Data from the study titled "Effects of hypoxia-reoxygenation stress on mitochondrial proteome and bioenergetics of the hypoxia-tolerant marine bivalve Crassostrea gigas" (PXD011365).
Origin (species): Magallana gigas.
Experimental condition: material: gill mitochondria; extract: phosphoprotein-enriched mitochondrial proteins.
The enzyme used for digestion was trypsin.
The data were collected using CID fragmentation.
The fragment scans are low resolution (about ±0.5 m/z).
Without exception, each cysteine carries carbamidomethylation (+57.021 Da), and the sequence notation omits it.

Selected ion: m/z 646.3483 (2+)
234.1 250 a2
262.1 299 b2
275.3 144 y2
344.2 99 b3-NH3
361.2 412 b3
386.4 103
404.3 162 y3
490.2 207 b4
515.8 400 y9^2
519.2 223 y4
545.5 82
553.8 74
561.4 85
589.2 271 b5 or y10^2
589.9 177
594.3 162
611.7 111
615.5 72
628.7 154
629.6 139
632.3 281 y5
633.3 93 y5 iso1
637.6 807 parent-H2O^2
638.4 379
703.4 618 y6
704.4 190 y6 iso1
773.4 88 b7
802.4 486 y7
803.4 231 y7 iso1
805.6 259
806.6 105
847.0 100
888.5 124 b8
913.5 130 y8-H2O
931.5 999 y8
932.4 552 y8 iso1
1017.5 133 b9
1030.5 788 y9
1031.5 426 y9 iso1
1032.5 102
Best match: NFVEVALDEKK
Confidence in the match: near certain
Other contenders: none found
Calculated mass: 1290.6820 Da; Precursor error: +0.1 ppm; Share of listed intensity explained: 80%; Cleavages seen: 8 of 10; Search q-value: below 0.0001; Measured neutral mass: 1290.682 Da; Residues the ladder does not order: N1-F2